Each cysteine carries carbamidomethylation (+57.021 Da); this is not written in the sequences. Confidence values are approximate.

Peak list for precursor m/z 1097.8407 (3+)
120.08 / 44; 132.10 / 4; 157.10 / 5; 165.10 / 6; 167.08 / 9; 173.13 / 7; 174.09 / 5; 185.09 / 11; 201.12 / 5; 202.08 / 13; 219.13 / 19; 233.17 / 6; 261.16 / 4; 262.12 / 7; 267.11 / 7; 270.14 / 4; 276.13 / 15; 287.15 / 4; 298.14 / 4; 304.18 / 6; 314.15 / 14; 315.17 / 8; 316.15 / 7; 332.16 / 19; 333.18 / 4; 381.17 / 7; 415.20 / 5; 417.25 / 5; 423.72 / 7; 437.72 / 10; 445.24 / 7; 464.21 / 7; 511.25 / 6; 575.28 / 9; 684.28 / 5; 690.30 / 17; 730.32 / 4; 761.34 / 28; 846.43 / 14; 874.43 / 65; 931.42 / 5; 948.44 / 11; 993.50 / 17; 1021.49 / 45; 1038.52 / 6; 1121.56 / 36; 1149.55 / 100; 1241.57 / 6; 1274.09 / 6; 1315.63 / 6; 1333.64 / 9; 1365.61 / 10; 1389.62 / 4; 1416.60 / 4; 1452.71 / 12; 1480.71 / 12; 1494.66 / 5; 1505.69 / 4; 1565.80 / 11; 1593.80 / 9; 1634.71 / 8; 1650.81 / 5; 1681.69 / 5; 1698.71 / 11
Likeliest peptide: FRCPEALFQPSFLGM(ox)ESCGIHETTFNSI
Match probability: 99%
Mods: oxidation on M15
Precursor mass error: +5.1 ppm
Share of listed intensity explained: 91%
Backbone bonds with an ion: 17 of 27
Stretches of unproven order: F1-R2, P4-E5, P10-S11, S17-I20, H21-F25
Ion assignments: 120.08 [immonium F], 132.10 [y1], 157.10 [PS-28 internal], 167.08 [PS-18 internal], 174.09 [NS-28 internal], 185.09 [PS internal], 201.12 [y2-18], 202.08 [NS internal], 219.13 [y2], 233.17 [LF-28 internal], 261.16 [LF internal], 262.12 [FN internal], 267.11 [HE internal], 276.13 [FQ internal], 287.15 [b2-17], 298.14 [PEA internal], 304.18 [b2], 314.15 [PSF-18 internal], 315.17 [y3-18], 316.15 [y3-17], 332.16 [PSF internal], 333.18 [y3], 381.17 [b6^2], 437.72 [b7^2], 445.24 [PSFL internal], 464.21 [b3], 511.25 [b8^2], 575.28 [b9^2], 690.30 [b5], 761.34 [b6], 846.43 [a7], 874.43 [b7], 931.42 [y8-17], 948.44 [y8], 993.50 [a8], 1021.49 [b8], 1121.56 [a9], 1149.55 [b9], 1315.63 [b11-18], 1333.64 [b11], 1365.61 [y12], 1452.71 [a12], 1480.71 [b12], 1494.66 [y13], 1565.80 [a13], 1593.80 [b13], 1634.71 [y15-64], 1650.81 [b14], 1681.69 [y15-17], 1698.71 [y15]

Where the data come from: Organism(s): Homo sapiens. Sample conditions: clinical group: histologically normal; time: adult; material: natural killer cells; extract: basic reversed-phase peptide fractionation; method: basic reversed-phase fractionation, LTQ Orbitrap Elite; fraction: 14. The fragments were produced by HCD.